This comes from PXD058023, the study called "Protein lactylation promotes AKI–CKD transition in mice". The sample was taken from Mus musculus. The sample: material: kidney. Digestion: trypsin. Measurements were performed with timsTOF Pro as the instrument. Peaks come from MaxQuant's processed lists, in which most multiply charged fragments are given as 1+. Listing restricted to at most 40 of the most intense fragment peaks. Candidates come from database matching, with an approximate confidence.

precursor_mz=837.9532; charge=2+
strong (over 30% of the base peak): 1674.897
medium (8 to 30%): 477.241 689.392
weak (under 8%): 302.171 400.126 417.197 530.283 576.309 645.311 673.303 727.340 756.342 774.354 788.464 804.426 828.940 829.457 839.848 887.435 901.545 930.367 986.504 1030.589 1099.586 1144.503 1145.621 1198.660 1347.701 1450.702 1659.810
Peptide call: K(hib)SDIDEIVLVGGSTR 90%
Modifications: hydroxyisobutyrylation on K1 | Precursor error: +4.9 ppm | Share of listed intensity explained: 90% | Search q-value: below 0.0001 | Protein match: Endoplasmic reticulum chaperone BiP (Hspa5, P20029) | Protein positions: 354-368 | Organism: Mus musculus | Order taken from the database: K1-S2, G11-R15
Ion assignments:
y5	477.241
y6	576.309
y7	689.392
y8	788.464
y9	901.545
y10	1030.589
y11	1145.621
b2	302.171
b3	417.197
b4	530.283
b5	645.311
b6	774.354
b7	887.435
b8	986.504
b9	1099.586
b10	1198.660
b6-H2O	756.342
prec-H2O++	828.940
prec	1674.897